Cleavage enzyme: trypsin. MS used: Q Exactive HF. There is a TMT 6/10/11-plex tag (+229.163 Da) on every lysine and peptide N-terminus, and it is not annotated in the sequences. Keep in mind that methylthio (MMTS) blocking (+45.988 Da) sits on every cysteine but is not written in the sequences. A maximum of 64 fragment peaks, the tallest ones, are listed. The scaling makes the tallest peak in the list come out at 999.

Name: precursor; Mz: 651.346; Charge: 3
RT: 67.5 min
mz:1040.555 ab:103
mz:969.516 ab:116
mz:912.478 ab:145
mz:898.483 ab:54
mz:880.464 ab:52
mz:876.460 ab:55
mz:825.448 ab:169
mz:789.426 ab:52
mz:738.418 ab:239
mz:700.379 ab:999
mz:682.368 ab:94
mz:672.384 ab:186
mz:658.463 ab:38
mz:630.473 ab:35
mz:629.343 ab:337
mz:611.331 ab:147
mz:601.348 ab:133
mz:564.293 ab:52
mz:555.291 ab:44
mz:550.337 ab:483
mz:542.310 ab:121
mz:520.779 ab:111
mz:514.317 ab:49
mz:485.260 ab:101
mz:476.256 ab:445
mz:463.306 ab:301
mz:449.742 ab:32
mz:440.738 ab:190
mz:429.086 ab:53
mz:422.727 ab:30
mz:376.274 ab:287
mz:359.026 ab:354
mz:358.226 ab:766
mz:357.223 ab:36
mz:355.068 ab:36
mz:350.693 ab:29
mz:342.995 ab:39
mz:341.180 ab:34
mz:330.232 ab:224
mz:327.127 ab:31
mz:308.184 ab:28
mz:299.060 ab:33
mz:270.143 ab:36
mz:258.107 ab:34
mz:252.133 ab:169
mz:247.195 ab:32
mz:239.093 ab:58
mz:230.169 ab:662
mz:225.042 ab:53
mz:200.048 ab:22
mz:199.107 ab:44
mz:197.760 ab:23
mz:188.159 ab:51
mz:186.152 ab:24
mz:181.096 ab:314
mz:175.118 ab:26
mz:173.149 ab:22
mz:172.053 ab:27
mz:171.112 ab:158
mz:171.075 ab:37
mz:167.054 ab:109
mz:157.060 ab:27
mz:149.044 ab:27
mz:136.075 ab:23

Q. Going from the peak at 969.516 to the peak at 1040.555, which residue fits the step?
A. The gap amounts to 71.039; the matching residue is alanine (A) at residue mass 71.037.

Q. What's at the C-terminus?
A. K, that is, lysine.

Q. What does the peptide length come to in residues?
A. A total of 16 residues.

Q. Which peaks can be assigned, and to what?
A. 376.274 (y1) | 463.306 (y2) | 550.337 (y3) | 738.418 (y5) | 825.448 (y6) | 912.478 (y7) | 358.226 (b1) | 542.310 (b3) | 629.343 (b4) | 700.379 (b5) | 898.483 (b7) | 969.516 (b8) | 1040.555 (b9) | 611.331 (b4-H2O) | 682.368 (b5-H2O) | 880.464 (b7-H2O) | 330.232 (a1) | 514.317 (a3) | 601.348 (a4) | 672.384 (a5) | 171.112 (PT-CO internal) | 181.096 (PT-H2O internal) | 199.107 (PT internal) | 252.133 (APT-H2O internal) | 270.143 (APT internal) | 341.180 (APTA internal) | 230.169 (whole tag)

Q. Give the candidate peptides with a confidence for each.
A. QPSSAPTAASSSTSSK (almost certain, 99%)